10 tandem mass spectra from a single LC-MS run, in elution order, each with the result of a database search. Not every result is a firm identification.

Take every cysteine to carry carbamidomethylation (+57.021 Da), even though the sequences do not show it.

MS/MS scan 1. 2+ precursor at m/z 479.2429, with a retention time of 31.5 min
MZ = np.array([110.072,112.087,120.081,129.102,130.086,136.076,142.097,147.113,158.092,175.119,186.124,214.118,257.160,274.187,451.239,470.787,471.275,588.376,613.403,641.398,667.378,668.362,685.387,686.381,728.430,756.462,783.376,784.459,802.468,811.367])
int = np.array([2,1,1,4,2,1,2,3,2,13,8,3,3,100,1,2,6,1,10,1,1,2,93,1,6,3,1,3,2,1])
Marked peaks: none made
Putative IDs: unassigned

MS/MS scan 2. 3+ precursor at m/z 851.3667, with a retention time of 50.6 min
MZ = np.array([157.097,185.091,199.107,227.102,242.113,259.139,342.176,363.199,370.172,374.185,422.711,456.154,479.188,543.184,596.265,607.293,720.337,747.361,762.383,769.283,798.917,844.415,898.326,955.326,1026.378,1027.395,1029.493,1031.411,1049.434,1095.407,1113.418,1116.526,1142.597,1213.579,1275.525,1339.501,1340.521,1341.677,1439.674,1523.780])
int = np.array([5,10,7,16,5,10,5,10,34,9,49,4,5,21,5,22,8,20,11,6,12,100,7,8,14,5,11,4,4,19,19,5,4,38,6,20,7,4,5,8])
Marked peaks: int. SP-28 157.097, int. SP 185.091, int. PE-28 199.107, int. PE 227.102, int. PSG 242.113, y2-17 259.139, y3 363.199, int. PSGQ 370.172, y7^2+ 374.185, y8^2+ 422.711, b3 456.154, b4-64 479.188, b4 543.184, int. PEPSGQ 596.265, y12^2+ 607.293, y14^2+ 720.337, y7 747.361, b6 769.283, y8 844.415, b7 898.326, b9 1026.378, y10 1029.493, b10-18 1095.407, b10 1113.418, y11 1116.526, y12 1213.579, b12 1339.501, y14 1439.674
Putative IDs:
- [Acetyl]-M[Oxidation]EHSPEEGASPEPSGQPPATDSTR: 99%
PTMs: acetylation on the N-terminus and oxidation on M1
Elemental formula: C103H158N30O44S
Calculated monoisotopic mass: 2551.0769 Da
Precursor mass error: +0.5 ppm
Matched intensity: 86%
Order taken from the database: M1-H3, P5-E6, G8-A9, P11-E12, G15-Q16, P18-D21, S22-R24

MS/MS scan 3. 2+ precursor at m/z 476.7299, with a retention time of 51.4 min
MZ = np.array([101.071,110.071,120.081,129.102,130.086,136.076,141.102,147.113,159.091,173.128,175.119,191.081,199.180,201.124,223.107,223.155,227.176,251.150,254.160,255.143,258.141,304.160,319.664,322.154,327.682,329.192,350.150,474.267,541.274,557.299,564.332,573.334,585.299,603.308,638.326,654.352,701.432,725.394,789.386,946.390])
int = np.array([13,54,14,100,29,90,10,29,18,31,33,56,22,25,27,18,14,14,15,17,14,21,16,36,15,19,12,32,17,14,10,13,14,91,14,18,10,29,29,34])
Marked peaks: imm(Y) 136.076, imm(W) 159.091, y1 175.119, y2-18 254.160, y2-17 255.143, a2 322.154, b2 350.150, y4 474.267, y5-18 585.299, y5 603.308, y6 789.386
Putative IDs:
- YWETTPR: 95%
PTMs: none
Elemental formula: C44H61N11O13
Calculated monoisotopic mass: 951.4450 Da
Precursor mass error: +0.2 ppm
Matched intensity: 36%
Order taken from the database: T4-P6

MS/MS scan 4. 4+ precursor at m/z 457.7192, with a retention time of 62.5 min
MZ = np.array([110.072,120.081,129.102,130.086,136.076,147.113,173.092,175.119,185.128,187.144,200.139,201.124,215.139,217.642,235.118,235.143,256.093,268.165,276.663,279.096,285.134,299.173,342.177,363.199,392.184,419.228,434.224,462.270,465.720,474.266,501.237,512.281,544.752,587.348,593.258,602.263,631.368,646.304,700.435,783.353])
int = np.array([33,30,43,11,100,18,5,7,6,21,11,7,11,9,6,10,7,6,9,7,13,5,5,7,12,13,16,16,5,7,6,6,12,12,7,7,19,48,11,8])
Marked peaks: imm(H) 110.072, imm(F) 120.081, y1-18 129.102, y1-17 130.086, imm(Y) 136.076, y1 147.113, b2 200.139, int. HP 235.118, int. YD 279.096, int. FH 285.134, b3 363.199, y7^2+ 392.184, y4 434.224, b4 462.270, y8^2+ 465.720, y9^2+ 501.237, y10^2+ 544.752, y11-18^2+ 593.258, y11^2+ 602.263, y6 646.304
Putative IDs:
- AKYVYDSAFHPDTGEK: 99%
PTMs: none
Elemental formula: C83H118N20O27
Calculated monoisotopic mass: 1826.8475 Da
Precursor mass error: +0.1 ppm
Matched intensity: 69%
Order taken from the database: A1-K2, P11-D12, T13-E15

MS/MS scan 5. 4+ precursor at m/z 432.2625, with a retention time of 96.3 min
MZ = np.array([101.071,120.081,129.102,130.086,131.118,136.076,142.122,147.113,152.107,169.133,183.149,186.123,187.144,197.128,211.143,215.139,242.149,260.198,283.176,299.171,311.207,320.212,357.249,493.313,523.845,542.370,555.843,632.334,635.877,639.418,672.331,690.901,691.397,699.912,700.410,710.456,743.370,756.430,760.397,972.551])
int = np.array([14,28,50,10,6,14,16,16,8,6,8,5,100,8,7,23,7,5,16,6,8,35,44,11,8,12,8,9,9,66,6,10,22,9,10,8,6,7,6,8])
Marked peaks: imm(Q) 101.071, imm(F) 120.081, y1-18 129.102, y1-17 130.086, y1 147.113, int. PL-28 183.149, int. GK 186.123, a2 187.144, b2-18 197.128, int. PL 211.143, b2 215.139, int. IQ 242.149, y2 260.198, int. PGK 283.176, int. IQG 299.171, y6^2+ 320.212, y3 357.249, int. PGKPL 493.313, y5 542.370, y12^2+ 635.877, y6 639.418, y13-18^2+ 690.901, y13-17^2+ 691.397, y13^2+ 699.912, y13^2+ M+1 700.410, y7 710.456, y9 972.551
Putative IDs:
- LTIQGLKDFAPGKPLK: 99%
PTMs: none
Elemental formula: C81H136N20O21
Calculated monoisotopic mass: 1725.0189 Da
Precursor mass error: +1.2 ppm
Matched intensity: 84%
Order taken from the database: L1-T2, G5-K7, D8-F9, G12-K13

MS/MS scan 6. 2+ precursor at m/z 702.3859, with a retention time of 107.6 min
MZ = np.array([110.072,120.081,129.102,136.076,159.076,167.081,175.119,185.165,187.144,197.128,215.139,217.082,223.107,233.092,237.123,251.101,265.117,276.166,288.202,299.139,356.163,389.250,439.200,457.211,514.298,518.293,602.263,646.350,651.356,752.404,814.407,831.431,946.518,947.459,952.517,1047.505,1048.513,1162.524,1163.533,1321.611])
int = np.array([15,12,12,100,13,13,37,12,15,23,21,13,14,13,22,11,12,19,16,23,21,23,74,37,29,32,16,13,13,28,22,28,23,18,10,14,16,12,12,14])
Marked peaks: imm(H) 110.072, y1 175.119, a2 197.128, y2 288.202, y4 514.298, y5 651.356, y6 752.404, y8 952.517
Putative IDs:
- [Gln->pyro-Glu]-QLLNSITHPEIR: 99%
PTMs: cyclisation to pyroglutamate on the N-terminus
Elemental formula: C62H102N18O19
Calculated monoisotopic mass: 1402.7569 Da
Precursor mass error: +0.3 ppm
Matched intensity: 20%
Order taken from the database: Q1-N4, S5-I6, P9-E10

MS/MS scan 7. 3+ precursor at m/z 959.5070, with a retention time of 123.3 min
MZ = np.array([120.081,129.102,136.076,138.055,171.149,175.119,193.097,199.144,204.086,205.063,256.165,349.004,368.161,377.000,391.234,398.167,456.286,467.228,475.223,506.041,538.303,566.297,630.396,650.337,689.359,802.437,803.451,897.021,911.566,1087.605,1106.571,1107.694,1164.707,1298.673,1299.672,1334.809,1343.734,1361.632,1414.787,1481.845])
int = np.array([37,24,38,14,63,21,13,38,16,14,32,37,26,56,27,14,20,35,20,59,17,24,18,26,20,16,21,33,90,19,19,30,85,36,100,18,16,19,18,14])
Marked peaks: imm(F) 120.081, y1-18 129.102, imm(Y) 136.076, a2 171.149, b2 199.144, int. M[Oxidation]G 205.063, b3 256.165, int. GYF 368.161, y9^2+ 456.286, int. VGYF 467.228, a5 538.303, b5 566.297, y6 630.396, y18^2+ 897.021, y9 911.566, y22^2+ 1106.571, y11 1107.694, y12 1164.707, y14 1334.809, y15 1481.845
Putative IDs:
- VVGYFVSGCDPTIM[Oxidation]GIGPVPAINGALKK: 90%
PTMs: oxidation on M14
Elemental formula: C130H210N32O37S2
Calculated monoisotopic mass: 2875.4976 Da
Precursor mass error: +0.5 ppm
Matched intensity: 54%
Order taken from the database: Y4-F5, S7-D10, P11-I13, G15-I16, P18-V19, P20-I22, N23-K28

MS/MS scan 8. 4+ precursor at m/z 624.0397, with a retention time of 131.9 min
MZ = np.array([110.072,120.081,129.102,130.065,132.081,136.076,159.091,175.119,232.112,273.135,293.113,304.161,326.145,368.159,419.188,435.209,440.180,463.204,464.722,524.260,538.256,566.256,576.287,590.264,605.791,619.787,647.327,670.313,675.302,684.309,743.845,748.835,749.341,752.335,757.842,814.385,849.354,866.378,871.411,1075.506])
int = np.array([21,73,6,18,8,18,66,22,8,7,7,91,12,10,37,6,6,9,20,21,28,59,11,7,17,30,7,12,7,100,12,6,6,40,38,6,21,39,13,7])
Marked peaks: imm(H) 110.072, imm(F) 120.081, imm(Y) 136.076, imm(W) 159.091, y1 175.119, int. YE 293.113, y2 304.161, b3 326.145, y5-17^2+ 368.159, y3 419.188, a4 435.209, int. FYE 440.180, b4 463.204, b9^2+ 464.722, b10^2+ 538.256, y4 566.256, b5 576.287, b11^2+ 619.787, b6 647.327, b12-18^2+ 675.302, b12^2+ 684.309, b13-18^2+ 748.835, b13-18^2+ M+1 749.341, y5 752.335, b13^2+ 757.842, b14^2+ 814.385, y6-17 849.354, y6 866.378, b8 871.411, b10 1075.506
Putative IDs:
- STHHLASHGFYEFLNWFDER: 99%
PTMs: none
Elemental formula: C116H153N31O32
Calculated monoisotopic mass: 2492.1298 Da
Precursor mass error: -0.0 ppm
Matched intensity: 88%
Order taken from the database: S1-H3, S7-H8

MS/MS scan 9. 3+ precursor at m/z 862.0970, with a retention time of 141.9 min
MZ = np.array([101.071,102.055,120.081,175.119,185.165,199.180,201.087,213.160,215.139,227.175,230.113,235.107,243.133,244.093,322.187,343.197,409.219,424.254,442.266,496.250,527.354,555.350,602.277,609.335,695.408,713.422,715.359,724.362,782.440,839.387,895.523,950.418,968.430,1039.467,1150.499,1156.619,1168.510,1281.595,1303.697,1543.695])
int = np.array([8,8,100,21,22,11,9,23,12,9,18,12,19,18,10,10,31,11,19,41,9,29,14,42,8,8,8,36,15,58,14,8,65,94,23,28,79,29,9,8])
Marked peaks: imm(Q) 101.071, imm(E) 102.055, imm(F) 120.081, y1 175.119, a2 185.165, int. EA 201.087, b2 213.160, int. LT 215.139, int. TQ 230.113, int. SF 235.107, int. LE 243.133, int. QD 244.093, y2 322.187, int. LTQ 343.197, y3 409.219, b4-18 424.254, b4 442.266, y4 496.250, a5 527.354, b5 555.350, y5 609.335, b7-18 695.408, b7 713.422, y6 724.362, b8-18 782.440, y7 839.387, b9-18 895.523, y8-18 950.418, y8 968.430, y9 1039.467, y10-18 1150.499, b11 1156.619, y10 1168.510, y11 1281.595, b12 1303.697, y13 1543.695
Putative IDs:
- VLTQIGTSIQDFLEAEDDLSSFR: 99%
PTMs: none
Elemental formula: C113H178N28O41
Calculated monoisotopic mass: 2583.2704 Da
Precursor mass error: -0.5 ppm
Matched intensity: 96%
Order taken from the database: V1-L2, T3-Q4, G6-T7, S8-Q10

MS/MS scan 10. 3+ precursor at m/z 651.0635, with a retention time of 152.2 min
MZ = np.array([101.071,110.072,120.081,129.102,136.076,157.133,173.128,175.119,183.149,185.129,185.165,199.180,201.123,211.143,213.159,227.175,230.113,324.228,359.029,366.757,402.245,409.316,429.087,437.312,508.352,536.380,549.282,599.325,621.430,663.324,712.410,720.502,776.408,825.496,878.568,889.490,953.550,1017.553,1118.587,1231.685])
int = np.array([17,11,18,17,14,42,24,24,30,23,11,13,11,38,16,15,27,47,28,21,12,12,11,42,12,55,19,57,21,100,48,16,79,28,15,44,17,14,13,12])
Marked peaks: imm(Q) 101.071, a2 157.133, y1 175.119, int. PL-28 183.149, b2 185.129, int. LV-28 185.165, int. LL-28 199.180, int. PL 211.143, int. LV 213.159, int. LL 227.175, int. TQ 230.113, int. PLL 324.228, y3 402.245, int. PLLL 437.312, b5 508.352, int. PLLLV 536.380, y4 549.282, y5-64 599.325, b6 621.430, y5 663.324, y6-64 712.410, b7 720.502, y6 776.408, y7-64 825.496, y7 889.490, y8-64 953.550, y8 1017.553, y9 1118.587, y10 1231.685
Putative IDs:
- LAPLLLVLTQLINM[Oxidation]NLR: 99%
PTMs: oxidation on M14
Elemental formula: C89H159N23O23S
Calculated monoisotopic mass: 1950.1700 Da
Precursor mass error: -0.7 ppm
Matched intensity: 83%
Order taken from the database: L1-A2, P3-L5, N15-L16

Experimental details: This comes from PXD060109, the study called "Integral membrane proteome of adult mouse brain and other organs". The material is from Mus musculus. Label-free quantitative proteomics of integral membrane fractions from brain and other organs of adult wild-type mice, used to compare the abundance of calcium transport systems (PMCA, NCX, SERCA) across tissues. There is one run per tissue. Sample conditions: genotype: wild type; material: bladder; extract: integral membrane fraction (carbonate-extracted); time: adult. Cleaved with trypsin.